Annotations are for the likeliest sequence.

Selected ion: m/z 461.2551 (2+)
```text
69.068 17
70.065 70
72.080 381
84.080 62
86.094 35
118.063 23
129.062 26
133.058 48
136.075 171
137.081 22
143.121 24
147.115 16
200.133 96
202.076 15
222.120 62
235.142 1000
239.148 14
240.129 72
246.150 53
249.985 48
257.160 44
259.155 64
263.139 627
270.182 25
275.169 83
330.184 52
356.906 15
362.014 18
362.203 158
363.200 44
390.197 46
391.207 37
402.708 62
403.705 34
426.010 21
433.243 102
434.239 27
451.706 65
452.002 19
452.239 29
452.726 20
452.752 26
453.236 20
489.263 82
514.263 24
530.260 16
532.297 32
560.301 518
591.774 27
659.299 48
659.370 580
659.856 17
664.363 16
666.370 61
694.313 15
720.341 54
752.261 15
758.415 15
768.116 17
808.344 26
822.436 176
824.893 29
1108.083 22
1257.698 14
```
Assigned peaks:
a2	235.142
b2	263.139
y6	659.370
Imm-V	72.080
y7	822.436
Imm-Y	136.075
b4	433.243
y2	275.169
y4	489.263
y7-H2O++	402.708
Imm-K-NH3	84.080
y6++	330.184
y2-H2O	257.160
Imm-L/I	86.094
b5-H2O	530.260
y1	147.115
Top candidate: VYGLDVQK, probability 0.90
Theoretical neutral mass: 920.4967 Da | Precursor error: -1.2 ppm | Backbone bonds with an ion: 5 of 7

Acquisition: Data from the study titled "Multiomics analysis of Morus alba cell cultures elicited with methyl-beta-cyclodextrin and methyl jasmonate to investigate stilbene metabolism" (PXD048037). The sample was prepared from Morus alba. The sample: material: suspension culture cells; extract: total protein, phenol extraction, tryptic digest. Peptides were generated by digestion with trypsin. Acquired on 6550 iFunnel Q-TOF LC/MS with CID.